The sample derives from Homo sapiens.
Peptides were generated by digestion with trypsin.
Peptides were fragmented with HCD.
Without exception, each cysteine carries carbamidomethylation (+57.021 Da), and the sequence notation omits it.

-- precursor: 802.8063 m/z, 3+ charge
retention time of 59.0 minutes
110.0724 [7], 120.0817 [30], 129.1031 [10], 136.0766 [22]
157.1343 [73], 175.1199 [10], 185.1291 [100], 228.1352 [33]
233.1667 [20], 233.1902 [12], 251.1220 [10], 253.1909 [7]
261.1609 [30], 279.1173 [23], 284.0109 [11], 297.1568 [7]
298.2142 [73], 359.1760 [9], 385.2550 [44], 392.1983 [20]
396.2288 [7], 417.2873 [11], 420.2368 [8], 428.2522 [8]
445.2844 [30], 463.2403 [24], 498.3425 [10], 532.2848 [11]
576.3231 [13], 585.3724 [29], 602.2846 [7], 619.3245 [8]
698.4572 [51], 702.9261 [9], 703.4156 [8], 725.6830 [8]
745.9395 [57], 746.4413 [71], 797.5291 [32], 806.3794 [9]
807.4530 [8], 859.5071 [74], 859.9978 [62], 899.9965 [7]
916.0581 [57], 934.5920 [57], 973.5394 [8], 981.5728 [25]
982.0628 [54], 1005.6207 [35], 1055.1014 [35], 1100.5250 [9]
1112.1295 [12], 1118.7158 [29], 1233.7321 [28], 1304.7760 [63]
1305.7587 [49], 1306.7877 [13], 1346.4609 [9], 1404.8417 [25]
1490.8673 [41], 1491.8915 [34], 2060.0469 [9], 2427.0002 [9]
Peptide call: AIIFMINLSVADLAHVLSLPLR
Confidence: 0.99
Also possible: none found
Formula: C112H188N28O28S
Monoisotopic mass: 2405.3869 Da
Precursor error: +4.2 ppm
Bond coverage: 17 of 21
Protein: Putative P2Y purinoceptor 10 (P2RY10, O00398)
Residues: 69-90
Protein's organism: Homo sapiens
Precursor neutral mass: 2405.397 Da
Fragment assignments:
* 175.1199 = y1
* 385.2550 = y3
* 498.3425 = y4
* 585.3724 = y5
* 698.4572 = y6
* 797.5291 = y7
* 934.5920 = y8
* 1005.6207 = y9
* 1118.7158 = y10
* 1233.7321 = y11
* 1304.7760 = y12
* 1490.8673 = y14
* 745.9395 = y14++
* 859.5071 = y16++
* 916.0581 = y17++
* 981.5728 = y18++
* 1055.1014 = y19++
* 185.1291 = b2
* 298.2142 = b3
* 445.2844 = b4
* 576.3231 = b5
* 157.1343 = a2
* 417.2873 = a4
* 228.1352 = internal IN
* 233.1667 = internal IF-CO
* 251.1220 = internal FM-CO
* 261.1609 = internal IF
* 279.1173 = internal FM
* 359.1760 = internal MIN
* 428.2522 = internal INLS
* 110.0724 = immonium H
* 120.0817 = immonium F
* 746.4413 = y14++ iso1